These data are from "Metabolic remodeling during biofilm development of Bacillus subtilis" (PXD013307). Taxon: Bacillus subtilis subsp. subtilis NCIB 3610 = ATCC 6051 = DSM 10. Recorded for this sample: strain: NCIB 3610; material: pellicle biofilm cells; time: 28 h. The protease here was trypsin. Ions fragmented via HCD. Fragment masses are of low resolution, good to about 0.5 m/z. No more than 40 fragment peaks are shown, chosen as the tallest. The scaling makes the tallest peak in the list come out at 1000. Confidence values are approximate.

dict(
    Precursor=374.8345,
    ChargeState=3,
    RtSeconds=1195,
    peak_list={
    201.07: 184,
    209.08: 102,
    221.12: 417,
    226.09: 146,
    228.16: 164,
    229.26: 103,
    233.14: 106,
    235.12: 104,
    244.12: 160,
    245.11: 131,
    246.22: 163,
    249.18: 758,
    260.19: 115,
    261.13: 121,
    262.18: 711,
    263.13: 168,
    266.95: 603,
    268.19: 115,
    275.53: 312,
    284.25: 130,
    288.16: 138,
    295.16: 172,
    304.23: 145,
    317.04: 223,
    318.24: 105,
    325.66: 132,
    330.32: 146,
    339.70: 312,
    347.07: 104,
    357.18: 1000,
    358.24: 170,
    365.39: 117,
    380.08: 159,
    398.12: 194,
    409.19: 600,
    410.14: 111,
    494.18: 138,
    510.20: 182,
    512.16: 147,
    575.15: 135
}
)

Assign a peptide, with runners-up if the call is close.
EHMNTTFDK
Reliability: secure
Not ruled out: none close

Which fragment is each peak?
{"244.12": "y2-H2O", "262.18": "y2", "266.95": "b2", "380.08": "b3-H2O", "398.12": "b3", "409.19": "y3", "410.14": "y3 isotope", "494.18": "b4-H2O", "510.20": "y4", "512.16": "b4"}